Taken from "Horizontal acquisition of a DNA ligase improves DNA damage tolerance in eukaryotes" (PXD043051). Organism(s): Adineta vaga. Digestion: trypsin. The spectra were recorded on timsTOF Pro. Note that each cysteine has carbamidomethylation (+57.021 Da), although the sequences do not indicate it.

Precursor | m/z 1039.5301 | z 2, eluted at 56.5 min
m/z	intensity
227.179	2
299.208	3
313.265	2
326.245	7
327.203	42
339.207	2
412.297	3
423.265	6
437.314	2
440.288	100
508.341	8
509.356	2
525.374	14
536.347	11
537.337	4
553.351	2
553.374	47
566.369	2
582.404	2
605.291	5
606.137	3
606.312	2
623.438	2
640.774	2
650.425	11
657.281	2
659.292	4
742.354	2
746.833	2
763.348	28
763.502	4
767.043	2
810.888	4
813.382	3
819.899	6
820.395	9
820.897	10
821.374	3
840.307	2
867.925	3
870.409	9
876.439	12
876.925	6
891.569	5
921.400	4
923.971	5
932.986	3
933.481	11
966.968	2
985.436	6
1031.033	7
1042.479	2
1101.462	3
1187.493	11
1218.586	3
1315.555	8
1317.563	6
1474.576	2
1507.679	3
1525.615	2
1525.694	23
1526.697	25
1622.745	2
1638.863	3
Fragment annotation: 605.29 y5; 742.35 y6 +H; 813.38 y7 +A; 870.41 y8 +G; 985.44 y9 +D; 1187.49 y11 +SD; 1315.56 y13 +GA; 1525.69 y15 +PI; 763.35 y15 2+; 819.90 y16 2+ +L; 876.44 y17 2+ +L; 932.99 y18 2+ +L; 327.20 b3 +NVL; 440.29 b4 +L; 553.37 b5 +L; 650.43 b6 +P; 763.50 b7 +I; 891.57 b9 +GA; 1507.68 y15-H2O; 810.89 y16-H2O 2+; 867.93 y17-NH3 2+; 923.97 y18-H2O 2+; 423.27 b4-NH3; 536.35 b5-NH3; 299.21 a3; 525.37 a5; 326.25 internal VLL; 437.31 internal LLLP; 820.40 y16 2+ isotope; 820.90 y16 2+ 2nd isotope; 1526.70 y15 isotope
Top hit: NVLLLPIGASDDGAHSQNEK (confidence 0.99)
Formula: C88H144N26O32; Mass error: +0.8 ppm; Cleavages seen: 12 of 19